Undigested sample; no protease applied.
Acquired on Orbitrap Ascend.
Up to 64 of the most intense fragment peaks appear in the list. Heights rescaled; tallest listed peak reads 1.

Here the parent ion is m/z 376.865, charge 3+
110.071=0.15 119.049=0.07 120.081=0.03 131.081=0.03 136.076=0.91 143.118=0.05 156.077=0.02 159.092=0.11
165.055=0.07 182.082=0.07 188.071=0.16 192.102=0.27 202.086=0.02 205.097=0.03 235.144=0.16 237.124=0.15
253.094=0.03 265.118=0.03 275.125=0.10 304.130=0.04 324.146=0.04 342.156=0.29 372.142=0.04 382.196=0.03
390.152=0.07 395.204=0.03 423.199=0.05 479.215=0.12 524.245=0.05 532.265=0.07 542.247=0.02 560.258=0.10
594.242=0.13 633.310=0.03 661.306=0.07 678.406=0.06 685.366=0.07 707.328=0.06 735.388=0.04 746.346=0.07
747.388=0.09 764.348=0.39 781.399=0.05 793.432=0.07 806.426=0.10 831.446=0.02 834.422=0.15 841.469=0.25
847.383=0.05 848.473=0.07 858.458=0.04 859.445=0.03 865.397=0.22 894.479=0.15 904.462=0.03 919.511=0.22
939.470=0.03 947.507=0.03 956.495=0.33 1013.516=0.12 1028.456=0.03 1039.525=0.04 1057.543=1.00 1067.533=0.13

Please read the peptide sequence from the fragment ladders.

Neutral precursor mass: 1127.573 Da, from m/z 376.865 at charge 3+.

y ladder from the C-terminus, baseline water + proton = 19.018:
y1 182.082: +163.064 = Y
y3 382.196: +200.114 = possibly L/I + S, or T + V (order not shown)
y5 685.366: +303.170 = possibly F + R (order not shown)
y6 841.469: +156.103 = R
y7 956.495: +115.026 = D
y8 1057.543: +101.048 = T
The last y ion falls 71.04 short of MH+, which corresponds to A

For the b series, read from the N-terminus and start from a proton (1.007):
b ion 747.388: +746.381 = a gap, left open
b ion 834.422: +87.034 = S
b ion 947.507: +113.085 = L/I
Interval from the last b ion to the full peptide (MH+ less H2O): 163.06 = Y

The steps fix ATDR<gap 303.170>SLY, where a mass stands for residues that they leave open. Each L may be isoleucine.

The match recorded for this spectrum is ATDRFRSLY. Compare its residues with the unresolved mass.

The gap of 303.170 is FR, calculated 303.170.
Total: 1127.572 Da calculated, 1127.573 Da from the precursor.

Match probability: 99%
Annotated peaks: 1057.543 (y8), 136.076 (immonium Y), 956.495 (y7), 841.469 (y6), 919.511 (a8), 834.422 (b7), 806.426 (a7), 747.388 (b6), 182.082 (y1), 685.366 (y5), 1039.525 (y8-H2O), 120.081 (immonium F), 947.507 (b8), 939.470 (y7-NH3), 382.196 (y3)
Looks chimeric with: VYTGIDHHW, charge 3, m/z 376.51; its peaks: 205.097 (y1), 342.156 (y2), 479.215 (y3), 594.242 (y4), 707.328 (y5), 764.348 (y6), 865.397 (y7), 1028.456 (y8)